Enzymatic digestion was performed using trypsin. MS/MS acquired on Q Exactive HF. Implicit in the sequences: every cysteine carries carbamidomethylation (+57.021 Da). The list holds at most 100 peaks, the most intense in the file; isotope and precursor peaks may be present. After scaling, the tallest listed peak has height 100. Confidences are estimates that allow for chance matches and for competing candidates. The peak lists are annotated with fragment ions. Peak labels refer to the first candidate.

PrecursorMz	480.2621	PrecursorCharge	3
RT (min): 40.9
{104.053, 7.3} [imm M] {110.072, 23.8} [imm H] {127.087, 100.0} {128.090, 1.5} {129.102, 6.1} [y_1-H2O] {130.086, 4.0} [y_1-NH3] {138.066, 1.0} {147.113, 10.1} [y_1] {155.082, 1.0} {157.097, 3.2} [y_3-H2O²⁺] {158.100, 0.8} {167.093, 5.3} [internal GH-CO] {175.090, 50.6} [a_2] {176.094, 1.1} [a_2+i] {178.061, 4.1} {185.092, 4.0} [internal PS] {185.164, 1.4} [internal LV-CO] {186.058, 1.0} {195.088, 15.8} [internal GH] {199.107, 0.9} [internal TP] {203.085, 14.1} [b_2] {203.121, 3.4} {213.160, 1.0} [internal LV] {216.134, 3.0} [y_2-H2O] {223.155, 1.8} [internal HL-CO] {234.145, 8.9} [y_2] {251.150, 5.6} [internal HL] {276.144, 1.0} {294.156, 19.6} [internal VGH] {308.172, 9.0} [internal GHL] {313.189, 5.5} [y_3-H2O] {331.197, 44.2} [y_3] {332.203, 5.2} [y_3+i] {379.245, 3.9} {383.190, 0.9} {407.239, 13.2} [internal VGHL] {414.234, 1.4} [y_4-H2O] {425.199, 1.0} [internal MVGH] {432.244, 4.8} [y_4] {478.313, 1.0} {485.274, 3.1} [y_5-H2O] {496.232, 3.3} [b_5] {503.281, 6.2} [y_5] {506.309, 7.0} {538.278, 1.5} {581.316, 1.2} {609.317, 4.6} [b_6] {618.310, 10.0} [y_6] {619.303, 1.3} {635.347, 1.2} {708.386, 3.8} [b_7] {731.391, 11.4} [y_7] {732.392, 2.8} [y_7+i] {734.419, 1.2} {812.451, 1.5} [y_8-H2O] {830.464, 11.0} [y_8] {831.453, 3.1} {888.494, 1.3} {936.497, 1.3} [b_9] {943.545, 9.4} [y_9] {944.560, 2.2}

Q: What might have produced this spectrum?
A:
1. AMVGHLVLDATPSK | 99%

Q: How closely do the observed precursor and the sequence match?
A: The error is -0.4 ppm relative to the theoretical m/z of 480.2623.

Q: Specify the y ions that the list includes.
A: y1, y2, y3, y4, y5, y6, y7, y8 and y9.

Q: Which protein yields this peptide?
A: L-glutamate gamma-semialdehyde dehydrogenase (MLI01_22490, A0A4Y4BAM9, Microbacterium maritypicum), residues 114 to 127 (other genes whose proteins hold it: 3).